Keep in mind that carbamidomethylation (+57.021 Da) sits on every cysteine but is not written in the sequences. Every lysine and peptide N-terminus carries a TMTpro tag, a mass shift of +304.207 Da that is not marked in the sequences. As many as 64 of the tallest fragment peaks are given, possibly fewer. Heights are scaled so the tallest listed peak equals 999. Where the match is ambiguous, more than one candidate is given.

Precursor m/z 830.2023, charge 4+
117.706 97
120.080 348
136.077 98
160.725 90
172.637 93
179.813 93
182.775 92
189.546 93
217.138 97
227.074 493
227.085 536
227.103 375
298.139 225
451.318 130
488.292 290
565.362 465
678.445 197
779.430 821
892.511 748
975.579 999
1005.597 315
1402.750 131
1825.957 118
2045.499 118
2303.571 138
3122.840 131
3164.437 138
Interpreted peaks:
451.318,y1 +K
565.362,y2 +N
678.445,y3 +L
975.579,y6 +PEA
488.292,y6^2
779.430,b4
892.511,b5 +L
1005.597,b6 +I
227.103,int(PE)
298.139,int(PEA)
120.080,imm(F)
Candidate: LDM[Oxidation]VLIM[Oxidation]SVNPGFGGQSFIPEALNK
Confidence: 90%
Formula: C137[13C]14H243N31[15N]4O43S2
Theoretical neutral mass: 3316.7697 Da
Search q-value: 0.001
Precursor neutral mass: 3316.780 Da

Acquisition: Enzyme used for proteolysis: trypsin. Source instrument: Orbitrap Exploris 480. Fragments with a clear isotope pattern were recalculated as singly charged ions.